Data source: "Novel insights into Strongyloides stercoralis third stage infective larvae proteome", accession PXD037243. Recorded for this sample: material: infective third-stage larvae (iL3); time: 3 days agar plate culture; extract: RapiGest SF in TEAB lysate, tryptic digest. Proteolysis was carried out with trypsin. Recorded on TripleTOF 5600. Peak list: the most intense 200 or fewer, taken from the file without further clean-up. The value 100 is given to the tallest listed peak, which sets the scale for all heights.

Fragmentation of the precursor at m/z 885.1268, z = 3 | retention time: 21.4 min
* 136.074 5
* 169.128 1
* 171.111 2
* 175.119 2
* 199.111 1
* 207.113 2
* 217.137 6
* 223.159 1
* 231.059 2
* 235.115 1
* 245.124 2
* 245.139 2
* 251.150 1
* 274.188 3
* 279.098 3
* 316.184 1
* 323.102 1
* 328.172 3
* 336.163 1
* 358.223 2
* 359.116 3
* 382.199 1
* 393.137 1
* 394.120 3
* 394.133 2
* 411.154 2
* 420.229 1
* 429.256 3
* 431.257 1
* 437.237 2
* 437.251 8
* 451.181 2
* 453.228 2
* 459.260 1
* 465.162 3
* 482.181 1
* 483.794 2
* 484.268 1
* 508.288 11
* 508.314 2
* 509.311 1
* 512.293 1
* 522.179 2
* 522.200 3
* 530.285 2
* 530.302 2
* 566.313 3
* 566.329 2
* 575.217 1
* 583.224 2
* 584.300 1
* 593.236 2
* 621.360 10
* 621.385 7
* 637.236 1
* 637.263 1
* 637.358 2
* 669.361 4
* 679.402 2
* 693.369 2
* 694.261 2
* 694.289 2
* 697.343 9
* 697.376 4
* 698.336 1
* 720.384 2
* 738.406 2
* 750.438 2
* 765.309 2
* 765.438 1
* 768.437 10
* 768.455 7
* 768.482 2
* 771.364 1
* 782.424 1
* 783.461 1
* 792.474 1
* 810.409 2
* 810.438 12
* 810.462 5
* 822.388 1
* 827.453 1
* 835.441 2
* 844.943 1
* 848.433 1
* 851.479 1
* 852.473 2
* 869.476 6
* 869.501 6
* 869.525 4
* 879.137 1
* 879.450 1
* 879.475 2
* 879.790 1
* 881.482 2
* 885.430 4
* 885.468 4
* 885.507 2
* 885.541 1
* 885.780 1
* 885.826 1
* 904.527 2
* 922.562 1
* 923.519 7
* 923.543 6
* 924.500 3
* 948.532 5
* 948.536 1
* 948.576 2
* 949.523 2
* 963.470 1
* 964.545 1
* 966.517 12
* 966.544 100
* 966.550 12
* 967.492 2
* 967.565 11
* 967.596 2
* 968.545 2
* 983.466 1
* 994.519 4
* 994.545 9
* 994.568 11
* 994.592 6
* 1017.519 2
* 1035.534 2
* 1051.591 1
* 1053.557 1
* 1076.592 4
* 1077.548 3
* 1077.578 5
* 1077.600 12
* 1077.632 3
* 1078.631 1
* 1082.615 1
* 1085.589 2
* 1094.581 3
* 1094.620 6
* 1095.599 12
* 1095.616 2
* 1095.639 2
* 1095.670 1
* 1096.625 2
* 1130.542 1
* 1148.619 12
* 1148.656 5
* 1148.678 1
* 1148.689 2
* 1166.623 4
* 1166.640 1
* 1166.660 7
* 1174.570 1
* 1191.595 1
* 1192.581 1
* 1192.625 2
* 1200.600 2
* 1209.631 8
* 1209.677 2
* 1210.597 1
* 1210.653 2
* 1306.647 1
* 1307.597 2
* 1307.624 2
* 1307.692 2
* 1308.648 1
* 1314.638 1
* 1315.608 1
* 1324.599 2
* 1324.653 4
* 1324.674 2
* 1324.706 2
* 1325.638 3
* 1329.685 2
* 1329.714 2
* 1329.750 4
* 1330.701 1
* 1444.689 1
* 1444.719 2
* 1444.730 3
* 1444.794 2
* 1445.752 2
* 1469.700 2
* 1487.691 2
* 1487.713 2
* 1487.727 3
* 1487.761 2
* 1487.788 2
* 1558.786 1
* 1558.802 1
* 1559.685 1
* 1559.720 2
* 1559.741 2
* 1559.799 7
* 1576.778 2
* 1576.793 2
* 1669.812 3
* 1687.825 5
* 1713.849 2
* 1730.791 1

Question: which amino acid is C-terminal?
It is arginine (R).

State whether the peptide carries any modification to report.
No, there is none to report.

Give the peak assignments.
136.074 imm Y
175.119 y1
217.137 a2
231.059 int(DD)
251.150 int(HI)
274.188 y2
279.098 int(YD)
358.223 b3
420.229 y3-NH3
429.256 b4
437.251 y3
451.181 int(TAYD)
453.228 int(LAMH)
459.260 int(PTFL)
465.162 int(AYDD)
508.288 y4
530.302 int(PTFLA)
621.360 y5
669.361 a6
697.343 b6
768.437 y6
771.364 b14-H2O²⁺
810.438 b7
851.479 y7-H2O
852.473 y7-NH3
869.476 y7
879.137 precursor-H2O³⁺
879.450 precursor-NH3³⁺
879.475 precursor-H2O³⁺ M+1
879.790 precursor-NH3³⁺ M+1
923.519 b8
948.532 y8-H2O
949.523 y8-NH3
966.544 y8
994.568 b9
1076.592 y9-H2O
1077.578 y9-NH3
1077.600 b10-H2O
1094.581 y9
1095.599 b10
1148.619 b11-H2O
1166.660 b11
1191.595 y10-H2O
1192.581 y10-NH3
1209.631 y10
1306.647 y11-H2O
1307.624 y11-NH3
1324.653 y11
1329.714 b12
1444.730 b13
1469.700 y12-H2O
1487.713 y12
1558.786 y13
1559.741 b14
1669.812 b15-H2O
1687.825 b15

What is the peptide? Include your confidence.
IMLAMHILATAYDDQPTFLAYVR
Confidence: 99%

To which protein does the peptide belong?
GLOBIN domain-containing protein (A0A0K0ECW9), residues 71 to 93 (not unique: other genes encoding it, 1).

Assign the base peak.
m/z 966.544: y8, the last 8 residues (PTFLAYVR), charge 1+.

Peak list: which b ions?
b3, b4, b6, b7, b8, b9, b10, b11, b12, b13, b14 and b15.

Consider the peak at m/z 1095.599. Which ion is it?
Assignment for m/z 1095.599: b10, i.e. the first 10 residues (IMLAMHILAT), charge 1+.